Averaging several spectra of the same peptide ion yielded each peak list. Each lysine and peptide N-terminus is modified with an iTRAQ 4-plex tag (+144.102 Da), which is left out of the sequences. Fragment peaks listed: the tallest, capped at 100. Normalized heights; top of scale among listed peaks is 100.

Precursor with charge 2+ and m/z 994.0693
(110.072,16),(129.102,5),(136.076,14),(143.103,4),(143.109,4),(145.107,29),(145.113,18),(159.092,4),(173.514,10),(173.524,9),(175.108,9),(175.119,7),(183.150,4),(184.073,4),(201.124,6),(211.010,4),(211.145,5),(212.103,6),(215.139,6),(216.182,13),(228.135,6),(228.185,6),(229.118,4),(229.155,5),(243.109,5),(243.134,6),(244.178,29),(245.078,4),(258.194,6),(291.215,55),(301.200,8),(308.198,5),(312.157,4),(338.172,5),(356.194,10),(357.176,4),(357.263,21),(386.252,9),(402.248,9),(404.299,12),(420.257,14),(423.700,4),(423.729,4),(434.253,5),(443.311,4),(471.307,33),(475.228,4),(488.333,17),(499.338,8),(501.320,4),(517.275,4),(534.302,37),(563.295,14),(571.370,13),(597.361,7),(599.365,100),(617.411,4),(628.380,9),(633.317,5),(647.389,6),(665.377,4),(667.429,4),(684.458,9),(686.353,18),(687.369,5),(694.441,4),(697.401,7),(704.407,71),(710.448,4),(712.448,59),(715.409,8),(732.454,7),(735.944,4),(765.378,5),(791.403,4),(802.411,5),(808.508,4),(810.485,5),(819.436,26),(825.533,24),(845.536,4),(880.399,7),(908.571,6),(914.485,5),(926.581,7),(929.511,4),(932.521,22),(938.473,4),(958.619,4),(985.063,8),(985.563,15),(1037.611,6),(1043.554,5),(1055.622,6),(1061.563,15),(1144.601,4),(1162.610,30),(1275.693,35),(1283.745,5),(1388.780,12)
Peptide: VINQILTEIDGINEK 0.99
Calculated mass: 1986.1241 Da | Intensity explained: 68% | Bonds covered: 14 of 14 | Source protein: Putative cell division cycle ATPase (PF07_0047, P46468) | Protein positions: 1055-1069 | Protein's organism: Plasmodium falciparum
Peaks accounted for:
599.365 b4+
704.407 y5+
712.448 b5+
291.215 y1+
534.302 y3+
1275.693 y10+
471.307 b3+
1162.610 y9+
244.178 b1+
145.107 whole tag
819.436 y6+
825.533 b6+
932.521 y7+
357.263 b2+
1061.563 y8+
985.563 parent-NH3++
420.257 y2+
216.182 a1+
571.370 a4+
1388.780 y11+
356.194 int INQ
684.458 a5+
402.248 y2-H2O+
985.063 parent-H2O++
926.581 b7+
1037.611 b8-H2O+
228.135 int IN
908.571 b7-H2O+
201.124 int ID-CO
215.139 int LT
647.389 y4+
1055.622 b8+
243.134 int EI
243.109 int NQ
1283.745 b10+
1043.554 y8-H2O+
802.411 y6-NH3+
1144.601 y9-H2O+
808.508 b6-NH3+
517.275 y3-NH3+
443.311 a3+
229.118 int ID
694.441 b5-H2O+
357.176 int INE

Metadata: The specimen is from Plasmodium falciparum. The spectra were recorded with HCD fragmentation.